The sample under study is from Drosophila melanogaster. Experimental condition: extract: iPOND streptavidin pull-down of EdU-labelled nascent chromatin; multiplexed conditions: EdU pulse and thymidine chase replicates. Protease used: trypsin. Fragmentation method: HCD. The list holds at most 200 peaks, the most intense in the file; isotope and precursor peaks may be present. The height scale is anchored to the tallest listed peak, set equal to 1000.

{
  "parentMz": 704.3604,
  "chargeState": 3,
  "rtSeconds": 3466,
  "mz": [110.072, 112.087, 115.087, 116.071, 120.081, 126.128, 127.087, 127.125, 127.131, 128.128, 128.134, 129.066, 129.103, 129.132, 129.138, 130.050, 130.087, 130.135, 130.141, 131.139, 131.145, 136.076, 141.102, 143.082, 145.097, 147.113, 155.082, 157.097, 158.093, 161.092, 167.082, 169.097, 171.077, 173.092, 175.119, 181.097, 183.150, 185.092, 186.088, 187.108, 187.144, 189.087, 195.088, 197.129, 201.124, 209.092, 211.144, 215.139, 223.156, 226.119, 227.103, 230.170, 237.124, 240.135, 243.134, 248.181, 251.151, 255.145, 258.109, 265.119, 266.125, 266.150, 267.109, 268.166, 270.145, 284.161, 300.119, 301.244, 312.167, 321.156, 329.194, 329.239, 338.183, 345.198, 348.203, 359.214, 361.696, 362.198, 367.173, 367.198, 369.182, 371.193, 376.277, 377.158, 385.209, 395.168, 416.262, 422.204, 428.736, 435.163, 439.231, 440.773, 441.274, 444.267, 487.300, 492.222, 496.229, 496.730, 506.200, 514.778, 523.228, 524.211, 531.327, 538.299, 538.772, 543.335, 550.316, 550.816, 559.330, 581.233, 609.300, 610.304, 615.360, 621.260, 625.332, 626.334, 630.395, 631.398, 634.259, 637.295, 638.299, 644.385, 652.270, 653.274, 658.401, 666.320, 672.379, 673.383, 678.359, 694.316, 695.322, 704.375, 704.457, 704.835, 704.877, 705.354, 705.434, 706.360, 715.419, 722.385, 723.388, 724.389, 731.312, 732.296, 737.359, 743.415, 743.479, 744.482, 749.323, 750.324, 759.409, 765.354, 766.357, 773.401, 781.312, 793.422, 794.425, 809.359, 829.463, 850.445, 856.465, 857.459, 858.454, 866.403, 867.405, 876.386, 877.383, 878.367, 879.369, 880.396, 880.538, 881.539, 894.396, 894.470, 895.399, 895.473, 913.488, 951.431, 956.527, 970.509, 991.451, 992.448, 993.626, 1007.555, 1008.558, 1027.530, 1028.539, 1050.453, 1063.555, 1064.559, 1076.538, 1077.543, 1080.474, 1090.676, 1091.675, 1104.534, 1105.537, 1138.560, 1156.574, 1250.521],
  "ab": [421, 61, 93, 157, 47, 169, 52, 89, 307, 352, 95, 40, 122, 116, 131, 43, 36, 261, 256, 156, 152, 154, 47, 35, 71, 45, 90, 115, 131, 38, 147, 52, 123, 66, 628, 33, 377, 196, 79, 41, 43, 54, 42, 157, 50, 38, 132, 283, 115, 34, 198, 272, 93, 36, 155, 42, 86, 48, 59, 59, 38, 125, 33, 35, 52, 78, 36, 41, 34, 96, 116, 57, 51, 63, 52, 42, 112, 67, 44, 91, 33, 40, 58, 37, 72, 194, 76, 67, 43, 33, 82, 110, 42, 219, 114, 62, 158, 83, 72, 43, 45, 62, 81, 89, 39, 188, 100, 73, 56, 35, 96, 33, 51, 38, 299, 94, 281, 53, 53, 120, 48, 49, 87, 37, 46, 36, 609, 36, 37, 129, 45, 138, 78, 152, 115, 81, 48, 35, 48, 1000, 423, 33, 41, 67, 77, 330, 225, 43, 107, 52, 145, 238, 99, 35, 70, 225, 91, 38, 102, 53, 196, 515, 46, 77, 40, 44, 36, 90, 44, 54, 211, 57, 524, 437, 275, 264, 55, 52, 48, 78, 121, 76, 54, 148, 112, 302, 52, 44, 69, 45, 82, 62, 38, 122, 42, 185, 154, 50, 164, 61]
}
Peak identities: 110.072 is H immonium | 112.087 is R-NH3 immonium | 126.128 is tag reporter | 127.125 is tag reporter | 127.131 is tag reporter | 128.128 is tag reporter | 128.134 is tag reporter | 129.132 is tag reporter | 129.138 is tag reporter | 130.135 is tag reporter | 130.141 is tag reporter | 131.139 is tag reporter | 131.145 is tag reporter | 136.076 is Y immonium | 158.093 is y1-NH3 | 175.119 is y1 | 215.139 is a2 | 243.134 is b2 | 258.109 is int GAE | 266.125 is int HGA | 266.150 is int PSV-H2O | 270.145 is int TAP | 284.161 is int PSV | 321.156 is y2-NH3 | 338.183 is y2 | 361.696 is y6(2+) | 362.198 is y6(2+) M+1 | 371.193 is b3 | 377.158 is int QEH-H2O | 385.209 is int PSVT | 395.168 is int QEH | 422.204 is y3-NH3 | 439.231 is y3 | 496.229 is b9(2+) | 496.730 is b9(2+) M+1 | 524.211 is int EQEH | 538.299 is y4 | 609.300 is a5 | 610.304 is a5 M+1 | 625.332 is y5 | 626.334 is y5 M+1 | 637.295 is b5 | 638.299 is b5 M+1 | 666.320 is a6 | 694.316 is b6 | 695.322 is b6 M+1 | 722.385 is y6 | 723.388 is y6 M+1 | 724.389 is y6 M+2 | 737.359 is a7 | 765.354 is b7 | 766.357 is b7 M+1 | 793.422 is y7 | 794.425 is y7 M+1 | 866.403 is a8 | 867.405 is a8 M+1 | 876.386 is b8-H2O | 877.383 is b8-H2O M+1 | 894.396 is b8 | 894.470 is y8 | 895.399 is b8 M+1 | 895.473 is y8 M+1 | 991.451 is b9 | 992.448 is b9 M+1 | 1007.555 is y9 | 1008.558 is y9 M+1 | 1076.538 is a10 | 1077.543 is a10 M+1 | 1104.534 is b10 | 1105.537 is b10 M+1
Proposed peptide: LEQEHGAEPIITAPSVTYR (99%)
PTMs: none
Formula: C93H147N25O31
Matched intensity: 49%
Bonds covered: 16 of 18
Measured neutral mass: 2110.059 Da
Order taken from the database: L1-E2, E4-H5